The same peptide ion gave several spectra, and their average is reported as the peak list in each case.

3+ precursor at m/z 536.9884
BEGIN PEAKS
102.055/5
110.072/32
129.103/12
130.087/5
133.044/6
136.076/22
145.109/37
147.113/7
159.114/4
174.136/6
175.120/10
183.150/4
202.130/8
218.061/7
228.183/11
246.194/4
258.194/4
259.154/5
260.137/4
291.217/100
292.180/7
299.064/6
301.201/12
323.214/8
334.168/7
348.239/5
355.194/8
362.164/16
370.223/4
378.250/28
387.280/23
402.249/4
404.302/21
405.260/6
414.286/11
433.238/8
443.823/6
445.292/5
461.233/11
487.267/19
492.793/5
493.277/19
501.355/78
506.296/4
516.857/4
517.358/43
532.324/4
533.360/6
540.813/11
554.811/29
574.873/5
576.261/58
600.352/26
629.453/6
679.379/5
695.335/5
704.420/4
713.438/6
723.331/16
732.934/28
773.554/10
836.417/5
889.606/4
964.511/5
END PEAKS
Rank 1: [iTRAQ4plex]-GC[Carbamidomethyl]VDFIK[iTRAQ4plex]PLK[iTRAQ4plex] (0.99)
Mods: an iTRAQ 4-plex tag on the N-terminus, carbamidomethylation on C2, an iTRAQ 4-plex tag on K7 and an iTRAQ 4-plex tag on K10 | Chemical formula: C66[13C]9H125N16[15N]3O17S | Calculated monoisotopic mass: 1607.9435 Da | Backbone bonds with an ion: 9 of 9 | Order not shown by the fragments: none
Peak annotations:
y1 291.217
y2 404.302
y3 501.355
y4 773.554
y4++ 387.280
y5++ 443.823
y6++ 517.358
y7++ 574.873
y9++ 704.420
b1 202.130
b2 362.164
b3 461.233
b4 576.261
b5 723.331
b6 836.417
b7++ 554.811
a1 174.136
a2 334.168
a3 433.238
a5 695.335
int FIK[iTRAQ4plex] 533.360
imm. C(cam) 133.044
cleaved tag 145.109

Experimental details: Organism: Plasmodium falciparum. Fragmentation type: HCD.